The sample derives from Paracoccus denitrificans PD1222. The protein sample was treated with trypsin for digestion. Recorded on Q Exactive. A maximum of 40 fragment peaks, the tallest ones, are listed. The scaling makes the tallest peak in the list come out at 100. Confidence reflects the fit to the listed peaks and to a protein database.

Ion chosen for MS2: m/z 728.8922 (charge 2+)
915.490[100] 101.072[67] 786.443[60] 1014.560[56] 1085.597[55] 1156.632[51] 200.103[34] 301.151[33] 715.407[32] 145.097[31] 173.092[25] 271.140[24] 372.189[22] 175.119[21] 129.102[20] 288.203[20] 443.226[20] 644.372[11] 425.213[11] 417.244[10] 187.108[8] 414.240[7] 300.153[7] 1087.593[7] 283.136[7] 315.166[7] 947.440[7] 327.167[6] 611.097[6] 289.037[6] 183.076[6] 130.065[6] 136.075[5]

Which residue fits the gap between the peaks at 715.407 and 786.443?
Spacing 71.036 -> alanine (A), residue mass 71.037.

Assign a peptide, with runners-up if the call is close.
TAQAAVEAAQVELR [0.99]

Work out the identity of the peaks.
y8 915.490
Imm-Q 101.072
y7 786.443
y9 1014.560
y10 1085.597
y11 1156.632
int. AQ 200.103
b3 301.151
y6 715.407
a2 145.097
b2 173.092
int. AQA 271.140
b4 372.189
y1 175.119
y2 288.203
b5 443.226
y5 644.372
b5-H2O 425.213
y3 417.244
int. AVE 300.153
b3-H2O 283.136

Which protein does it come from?
Efflux transporter, RND family, MFP subunit (Pden_2654, A1B5E7), residues 107 to 120.

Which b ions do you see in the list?
b2, b3, b4 and b5.